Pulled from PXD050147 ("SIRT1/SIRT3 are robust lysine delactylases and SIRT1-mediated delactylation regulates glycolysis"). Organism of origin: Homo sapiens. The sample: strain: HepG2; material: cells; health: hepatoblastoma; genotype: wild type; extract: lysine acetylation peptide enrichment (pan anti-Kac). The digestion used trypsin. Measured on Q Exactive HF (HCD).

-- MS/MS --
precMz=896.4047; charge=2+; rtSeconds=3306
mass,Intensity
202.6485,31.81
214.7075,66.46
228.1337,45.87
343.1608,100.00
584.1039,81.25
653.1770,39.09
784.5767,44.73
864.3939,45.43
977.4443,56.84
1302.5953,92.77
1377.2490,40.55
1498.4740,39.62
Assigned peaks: 977.4443 is y8+ | 1302.5953 is y11+ | 228.1337 is b2+ | 343.1608 is b3+
Proposed peptide: GK[+42.0106]DM[+15.9949]PDLNDC[+57.0215]VSINR, probability 90%
Mods: acetylation on K2, oxidation on M4 and carbamidomethylation on C10
Calculated monoisotopic mass: 1790.7927 Da
Bonds covered: 4 of 14
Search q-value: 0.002
Taxon: Homo sapiens
Precursor neutral mass: 1790.795 Da